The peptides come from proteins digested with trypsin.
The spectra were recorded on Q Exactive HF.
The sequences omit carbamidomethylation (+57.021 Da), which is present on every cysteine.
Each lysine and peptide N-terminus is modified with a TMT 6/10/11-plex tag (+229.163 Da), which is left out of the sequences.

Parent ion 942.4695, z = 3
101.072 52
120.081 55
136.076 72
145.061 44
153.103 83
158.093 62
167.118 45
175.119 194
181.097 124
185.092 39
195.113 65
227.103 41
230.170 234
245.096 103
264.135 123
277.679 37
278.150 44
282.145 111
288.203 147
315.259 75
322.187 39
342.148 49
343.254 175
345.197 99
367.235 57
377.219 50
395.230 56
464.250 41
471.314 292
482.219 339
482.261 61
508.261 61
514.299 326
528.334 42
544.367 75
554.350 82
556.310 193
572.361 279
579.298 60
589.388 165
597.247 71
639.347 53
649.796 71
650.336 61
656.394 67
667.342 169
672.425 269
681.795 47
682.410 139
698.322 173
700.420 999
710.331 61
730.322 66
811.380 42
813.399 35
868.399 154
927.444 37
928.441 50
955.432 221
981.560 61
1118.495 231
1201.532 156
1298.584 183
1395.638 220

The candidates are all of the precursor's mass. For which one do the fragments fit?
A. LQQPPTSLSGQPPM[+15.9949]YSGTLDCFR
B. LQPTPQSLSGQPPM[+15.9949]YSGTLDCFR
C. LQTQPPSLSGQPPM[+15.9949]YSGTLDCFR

Select C (LQTQPPSLSGQPPM[+15.9949]YSGTLDCFR).

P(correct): 0.99
Identified fragments: 101.072: Q immonium; 120.081: F immonium; 136.076: Y immonium; 145.061: internal SG; 158.093: y1-17; 167.118: internal PP-28; 175.119: y1; 185.092: internal PS; 195.113: internal PP; 230.170: whole tag; 245.096: internal PM[+15.9949]; 264.135: internal PPS-18; 282.145: internal PPS; 315.259: a1; 322.187: y2; 342.148: internal PPM[+15.9949]; 343.254: b1; 395.230: internal PPSL; 471.314: b2; 482.219: y3; 482.261: internal PPSLS; 544.367: a3; 554.350: b3-18; 572.361: b3; 597.247: y4; 649.796: y11-64^2; 672.425: a4; 681.795: y11^2; 682.410: b4-18; 698.322: y12-64^2; 700.420: b4; 710.331: y5; 730.322: y12^2; 811.380: y6; 868.399: y7; 955.432: y8; 981.560: b7; 1118.495: y9; 1201.532: y10-64; 1298.584: y11-64; 1395.638: y12-64